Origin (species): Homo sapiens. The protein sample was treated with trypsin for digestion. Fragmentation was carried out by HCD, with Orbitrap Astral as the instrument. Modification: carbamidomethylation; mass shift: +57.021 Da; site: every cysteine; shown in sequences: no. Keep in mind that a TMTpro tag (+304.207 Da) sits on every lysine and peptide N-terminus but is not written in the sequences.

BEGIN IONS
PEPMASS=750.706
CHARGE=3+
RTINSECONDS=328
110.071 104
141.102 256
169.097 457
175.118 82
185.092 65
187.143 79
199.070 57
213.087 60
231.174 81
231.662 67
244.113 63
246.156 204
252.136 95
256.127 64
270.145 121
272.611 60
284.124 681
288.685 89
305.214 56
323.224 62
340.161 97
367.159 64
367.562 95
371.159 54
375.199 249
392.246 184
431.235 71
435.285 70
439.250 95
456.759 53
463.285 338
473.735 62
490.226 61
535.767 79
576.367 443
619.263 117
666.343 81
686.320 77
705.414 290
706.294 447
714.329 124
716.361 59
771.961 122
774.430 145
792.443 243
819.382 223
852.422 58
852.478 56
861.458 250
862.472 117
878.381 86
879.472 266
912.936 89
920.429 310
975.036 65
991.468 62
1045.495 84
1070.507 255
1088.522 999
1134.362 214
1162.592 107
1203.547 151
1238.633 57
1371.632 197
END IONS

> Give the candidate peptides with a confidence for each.
SALESSPADPATLSEDEAR
Reliability: almost certain, 99%
Alternatives: none found

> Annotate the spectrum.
{"1088.522": "y10", "284.124": "internal PAD", "169.097": "internal PA", "706.294": "y6", "576.367": "b3", "463.285": "b2", "920.429": "y8", "705.414": "b4", "879.472": "b6", "141.102": "internal PA-28", "1070.507": "y10-18", "861.458": "b6-18", "375.199": "y3", "792.443": "b5", "819.382": "y7", "246.156": "y2", "1371.632": "y13", "392.246": "b1", "1203.547": "y11", "774.430": "b5-18", "270.145": "internal PAT", "619.263": "y5", "1162.592": "b9", "252.136": "internal PAT-18", "175.118": "y1", "686.320": "y13^2+", "435.285": "a2", "185.092": "internal SP", "256.127": "internal SPA", "991.468": "y9", "490.226": "y4", "213.087": "internal DP", "305.214": "intact tag"}

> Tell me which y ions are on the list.
y1, y2, y3, y4, y5, y6, y7, y8, y9, y10, y11 and y13.

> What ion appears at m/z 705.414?
Ion: b4. m/z: 705.414. Corresponds to the first 4 residues (SALE), charge 1+.